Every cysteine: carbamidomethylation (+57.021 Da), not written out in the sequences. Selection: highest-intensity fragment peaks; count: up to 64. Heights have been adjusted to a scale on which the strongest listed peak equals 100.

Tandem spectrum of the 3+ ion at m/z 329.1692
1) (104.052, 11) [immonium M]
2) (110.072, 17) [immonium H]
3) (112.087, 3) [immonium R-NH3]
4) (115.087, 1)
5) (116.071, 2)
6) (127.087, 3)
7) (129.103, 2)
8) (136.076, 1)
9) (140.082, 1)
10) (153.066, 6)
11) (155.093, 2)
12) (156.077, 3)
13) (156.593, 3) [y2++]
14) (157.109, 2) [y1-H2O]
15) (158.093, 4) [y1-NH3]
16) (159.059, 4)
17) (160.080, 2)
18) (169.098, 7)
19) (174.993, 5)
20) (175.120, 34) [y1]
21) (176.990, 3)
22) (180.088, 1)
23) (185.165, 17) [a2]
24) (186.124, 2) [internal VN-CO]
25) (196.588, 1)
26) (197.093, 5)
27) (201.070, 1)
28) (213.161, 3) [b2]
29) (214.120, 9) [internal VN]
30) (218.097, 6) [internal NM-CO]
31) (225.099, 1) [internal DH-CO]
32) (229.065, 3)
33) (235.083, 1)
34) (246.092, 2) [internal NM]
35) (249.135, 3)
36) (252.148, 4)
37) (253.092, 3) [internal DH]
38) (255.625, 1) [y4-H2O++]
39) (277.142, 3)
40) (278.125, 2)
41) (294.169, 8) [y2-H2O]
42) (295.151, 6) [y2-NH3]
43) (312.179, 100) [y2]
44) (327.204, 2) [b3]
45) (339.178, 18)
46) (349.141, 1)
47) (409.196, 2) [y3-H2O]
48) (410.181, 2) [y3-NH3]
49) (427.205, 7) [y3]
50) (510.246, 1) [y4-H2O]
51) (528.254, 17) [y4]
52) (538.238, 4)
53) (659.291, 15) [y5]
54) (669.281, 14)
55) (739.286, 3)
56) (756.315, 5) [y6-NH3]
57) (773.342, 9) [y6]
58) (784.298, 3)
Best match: IVNMTDHR
Assignment confidence: 99%
Modified residues: none
Elemental formula: C40H68N14O13S
Monoisotopic mass: 984.4811 Da
Explained intensity: 73%
Bond coverage: 6 of 7
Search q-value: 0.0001
From protein: ABC transporter domain-containing protein (HMPREF9195_02079, A0AA87NKK6)
Position in protein: 227-234
Precursor neutral mass: 984.486 Da
Stretches of unproven order: I1-V2

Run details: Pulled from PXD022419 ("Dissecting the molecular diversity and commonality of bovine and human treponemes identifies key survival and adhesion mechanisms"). The sample: organism: Treponema sp. T19; material: cell pellet. The protease here was trypsin. The mass spectrometer used for acquisition was Q Exactive.